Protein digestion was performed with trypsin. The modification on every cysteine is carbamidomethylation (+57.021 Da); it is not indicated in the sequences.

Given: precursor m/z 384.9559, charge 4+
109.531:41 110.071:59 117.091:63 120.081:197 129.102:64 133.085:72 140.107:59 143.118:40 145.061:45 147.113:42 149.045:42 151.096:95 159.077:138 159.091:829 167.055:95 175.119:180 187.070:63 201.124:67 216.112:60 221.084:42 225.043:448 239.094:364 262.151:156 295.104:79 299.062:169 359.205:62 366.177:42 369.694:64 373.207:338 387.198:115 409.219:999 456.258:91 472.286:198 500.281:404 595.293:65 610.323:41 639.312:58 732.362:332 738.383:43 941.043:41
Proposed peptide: RETLLDAVEHPEK
ID confidence: 0.99
Formula: C66H109N19O23; Theoretical neutral mass: 1535.7944 Da; Error: +0.1 ppm; Intensity explained: 23%; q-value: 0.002; Residues the ladder does not order: R1-T3, L5-A7, E9-H10, P11-E12
Ions assigned: 147.11 = y1, 373.21 = y3, 639.31 = y5, 738.38 = y6, 369.69 = y6++, 387.20 = b3, 500.28 = b4, 129.10 = y1-H2O, 359.21 = a3, 472.29 = a4, 110.07 = Imm-H